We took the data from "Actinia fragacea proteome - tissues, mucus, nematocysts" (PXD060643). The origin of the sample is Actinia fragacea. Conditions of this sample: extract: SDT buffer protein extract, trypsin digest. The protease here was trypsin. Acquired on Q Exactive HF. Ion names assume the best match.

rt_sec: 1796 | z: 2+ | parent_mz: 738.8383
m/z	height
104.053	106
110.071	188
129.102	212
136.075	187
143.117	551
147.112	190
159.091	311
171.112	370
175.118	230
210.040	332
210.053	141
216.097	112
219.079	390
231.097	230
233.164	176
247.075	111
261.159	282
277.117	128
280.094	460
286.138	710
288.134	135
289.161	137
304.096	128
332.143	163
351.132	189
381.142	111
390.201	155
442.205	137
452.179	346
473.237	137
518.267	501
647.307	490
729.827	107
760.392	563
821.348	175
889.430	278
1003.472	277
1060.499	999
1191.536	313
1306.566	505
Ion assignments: imm M 104.053; a2+ 143.117; b2+ 171.112; y1+ 175.118; DM-CO internal 219.079; ET internal 231.097; DM internal 247.075; b3+ 286.138; y2+ 289.161; DMG internal 304.096; y4+ 518.267; y5+ 647.307; p-H2O++ 729.827; y6+ 760.392; y7+ 889.430; y8+ 1003.472; y9+ 1060.499; y10+ 1191.536; y11+ 1306.566
Candidate: AVDMGNELETQNR
Chance of being right: 99%
Modified residues: none; Chemical formula: C58H97N19O24S; Precursor mass error: -3.7 ppm; Backbone bonds with an ion: 10 of 12; Residues the ladder does not order: A1-V2, T10-Q11